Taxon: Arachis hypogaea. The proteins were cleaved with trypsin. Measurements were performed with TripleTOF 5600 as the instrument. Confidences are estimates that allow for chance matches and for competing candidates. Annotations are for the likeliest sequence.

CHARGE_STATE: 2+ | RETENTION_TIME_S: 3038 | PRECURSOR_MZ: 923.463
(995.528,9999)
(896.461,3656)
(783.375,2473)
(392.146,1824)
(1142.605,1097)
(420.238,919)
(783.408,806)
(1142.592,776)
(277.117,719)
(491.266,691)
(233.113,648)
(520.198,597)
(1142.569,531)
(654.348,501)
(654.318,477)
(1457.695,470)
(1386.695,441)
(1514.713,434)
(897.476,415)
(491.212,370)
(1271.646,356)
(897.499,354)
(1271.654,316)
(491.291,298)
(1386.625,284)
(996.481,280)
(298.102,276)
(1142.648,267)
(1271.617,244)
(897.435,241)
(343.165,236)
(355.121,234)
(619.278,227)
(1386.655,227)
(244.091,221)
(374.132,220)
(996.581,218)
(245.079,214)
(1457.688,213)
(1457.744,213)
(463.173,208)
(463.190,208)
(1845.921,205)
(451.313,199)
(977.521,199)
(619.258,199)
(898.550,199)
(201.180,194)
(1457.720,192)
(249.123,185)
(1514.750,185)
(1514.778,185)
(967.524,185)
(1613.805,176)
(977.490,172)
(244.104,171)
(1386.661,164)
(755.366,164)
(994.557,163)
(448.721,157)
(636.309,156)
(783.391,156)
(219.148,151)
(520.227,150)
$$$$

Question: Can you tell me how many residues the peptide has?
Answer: 14 residues long.

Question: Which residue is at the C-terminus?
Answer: Residue: aspartate (D).

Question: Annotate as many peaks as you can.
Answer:
y2 +VD 233.113
b1 +[iTRAQ8plex]-D 420.238
b3 +AY 654.348
b4 +E 783.375
b5 +L 896.461
b6 +V 995.528
b7 +F 1142.605
b8 +E 1271.646
b9 +D 1386.661
b10 +A 1457.720
b11 +G 1514.750
b12 +V 1613.805
b6-H2O 977.521
int. DAG 244.091
int. ED 245.079
int. FE-CO 249.123
int. FE 277.117
int. FED-H2O 374.132
int. FED 392.146
int. VFED 491.212

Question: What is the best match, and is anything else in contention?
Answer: [iTRAQ8plex]-DAYELVFEDAGVVD
Reliability: high

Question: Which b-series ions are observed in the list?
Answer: b1, b3, b4, b5, b6, b7, b8, b9, b10, b11 and b12.

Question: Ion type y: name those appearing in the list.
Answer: y2.